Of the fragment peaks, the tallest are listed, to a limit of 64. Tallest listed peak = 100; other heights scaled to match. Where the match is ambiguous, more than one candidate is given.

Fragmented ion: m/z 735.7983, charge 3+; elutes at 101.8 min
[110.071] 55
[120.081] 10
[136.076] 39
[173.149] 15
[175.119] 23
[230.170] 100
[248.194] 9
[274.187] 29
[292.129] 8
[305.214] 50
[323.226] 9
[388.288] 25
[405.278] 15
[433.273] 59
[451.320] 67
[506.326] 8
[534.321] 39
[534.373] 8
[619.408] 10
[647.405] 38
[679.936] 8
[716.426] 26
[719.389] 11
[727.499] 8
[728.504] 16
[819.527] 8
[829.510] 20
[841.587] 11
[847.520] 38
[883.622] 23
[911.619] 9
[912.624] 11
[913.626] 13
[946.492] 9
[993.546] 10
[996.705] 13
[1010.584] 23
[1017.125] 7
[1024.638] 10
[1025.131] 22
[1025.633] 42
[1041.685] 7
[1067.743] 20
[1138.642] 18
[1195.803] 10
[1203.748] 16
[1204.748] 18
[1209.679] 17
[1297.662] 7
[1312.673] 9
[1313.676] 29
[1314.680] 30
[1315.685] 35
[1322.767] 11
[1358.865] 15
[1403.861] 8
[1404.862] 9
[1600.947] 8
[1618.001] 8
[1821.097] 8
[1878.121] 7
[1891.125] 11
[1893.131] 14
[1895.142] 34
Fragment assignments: [(136.076, "immonium Y"), (292.129, "internal-YQ"), (305.214, "intact tag"), (405.278, "a1"), (433.273, "b1"), (451.320, "y1"), (506.326, "a2"), (534.321, "b2"), (534.373, "y4++"), (619.408, "a3"), (647.405, "b3"), (679.936, "y6++"), (716.426, "b4-H2O"), (819.527, "a5"), (829.510, "b5-H2O"), (847.520, "b5"), (883.622, "y2"), (996.705, "y3"), (1010.584, "b6"), (1067.743, "y4"), (1138.642, "b7"), (1195.803, "y5"), (1209.679, "b8"), (1322.767, "b9"), (1358.865, "y6")]
Potential peptides:
* (tmtpro)-QTLSIYQALK(tmtpro)K(tmtpro) [99%]
Formula: C83[13C]21H176N18[15N]6O26
Theoretical neutral mass: 2204.3714 Da
Source protein: Plectin (PLEC, Q15149)
Residues: 3839-3849
Observed mass: 2204.373 Da
Residues whose order the peaks leave open: S4-I5

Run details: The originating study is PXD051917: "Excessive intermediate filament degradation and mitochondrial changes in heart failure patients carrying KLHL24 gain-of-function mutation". The sample was sourced from Homo sapiens. Cleaved with trypsin. Setup: Orbitrap Exploris 480, HCD.